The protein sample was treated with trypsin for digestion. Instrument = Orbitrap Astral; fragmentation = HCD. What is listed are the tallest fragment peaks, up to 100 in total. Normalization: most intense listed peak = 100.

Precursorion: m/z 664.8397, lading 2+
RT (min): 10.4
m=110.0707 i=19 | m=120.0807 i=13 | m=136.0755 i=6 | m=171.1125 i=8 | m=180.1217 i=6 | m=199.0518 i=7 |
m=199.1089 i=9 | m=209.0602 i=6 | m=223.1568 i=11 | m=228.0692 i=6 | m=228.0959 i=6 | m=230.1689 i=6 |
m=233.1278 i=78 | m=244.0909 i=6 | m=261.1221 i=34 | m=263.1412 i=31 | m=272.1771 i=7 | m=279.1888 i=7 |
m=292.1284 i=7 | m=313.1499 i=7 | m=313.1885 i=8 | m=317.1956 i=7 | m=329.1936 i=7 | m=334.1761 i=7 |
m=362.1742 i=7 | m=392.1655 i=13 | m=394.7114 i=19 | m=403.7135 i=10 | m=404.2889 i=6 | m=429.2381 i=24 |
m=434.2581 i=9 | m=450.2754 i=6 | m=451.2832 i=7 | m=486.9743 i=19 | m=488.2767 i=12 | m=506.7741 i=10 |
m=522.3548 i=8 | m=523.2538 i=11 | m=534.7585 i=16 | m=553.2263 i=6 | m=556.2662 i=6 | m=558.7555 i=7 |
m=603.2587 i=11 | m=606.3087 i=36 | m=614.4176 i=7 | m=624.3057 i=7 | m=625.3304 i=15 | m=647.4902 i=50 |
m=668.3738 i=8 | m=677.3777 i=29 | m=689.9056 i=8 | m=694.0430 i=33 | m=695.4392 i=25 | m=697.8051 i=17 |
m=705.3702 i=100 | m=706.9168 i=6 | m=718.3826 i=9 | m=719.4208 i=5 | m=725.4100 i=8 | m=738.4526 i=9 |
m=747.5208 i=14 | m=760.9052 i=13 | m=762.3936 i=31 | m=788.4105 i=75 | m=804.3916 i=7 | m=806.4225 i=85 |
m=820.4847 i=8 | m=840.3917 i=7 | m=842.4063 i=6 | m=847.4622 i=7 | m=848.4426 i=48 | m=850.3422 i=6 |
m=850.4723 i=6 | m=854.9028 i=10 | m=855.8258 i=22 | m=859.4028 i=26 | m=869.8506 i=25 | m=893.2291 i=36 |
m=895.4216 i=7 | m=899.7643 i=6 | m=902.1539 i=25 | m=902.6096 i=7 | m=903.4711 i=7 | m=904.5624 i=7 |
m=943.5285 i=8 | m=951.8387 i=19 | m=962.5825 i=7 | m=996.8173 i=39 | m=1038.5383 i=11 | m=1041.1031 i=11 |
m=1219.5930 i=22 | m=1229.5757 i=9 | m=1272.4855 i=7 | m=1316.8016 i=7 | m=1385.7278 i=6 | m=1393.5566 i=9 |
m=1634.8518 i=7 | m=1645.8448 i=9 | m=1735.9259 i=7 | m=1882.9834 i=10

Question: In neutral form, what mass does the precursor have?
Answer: Multiplying (m/z − 1.00728) by 2 gives a neutral mass of 1327.665 Da.

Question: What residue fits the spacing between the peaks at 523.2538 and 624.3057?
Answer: The gap equals 101.0519 and corresponds to threonine (T), which has a residue mass of 101.0477.

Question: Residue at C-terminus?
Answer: Residue: leucine or isoleucine (L/I).

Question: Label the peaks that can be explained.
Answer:
ion	m/z
y2 +MI	263.1412
y4 +PY	523.2538
y5 +T	624.3057
y8 +DGV	895.4216
b1 +[TMTpro]-E	434.2581
b3 +DG	606.3087
b4 +V	705.3702
b5 +T	806.4225
b6 +P	903.4711
y7-18	762.3936
b5-18	788.4105
a4	677.3777
internal PYM	392.1655
imm(Y)	136.0755

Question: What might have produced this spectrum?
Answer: [TMTpro]-EDGVTPYMI
Estimated confidence: 98%

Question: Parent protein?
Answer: Translationally-controlled tumor protein (TPT1, P13693), residues 153 to 161.

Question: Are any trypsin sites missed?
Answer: No missed cleavages.

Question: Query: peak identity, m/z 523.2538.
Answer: m/z 523.2538 is labelled y4, which refers to the last 4 residues (PYMI), charge 1+.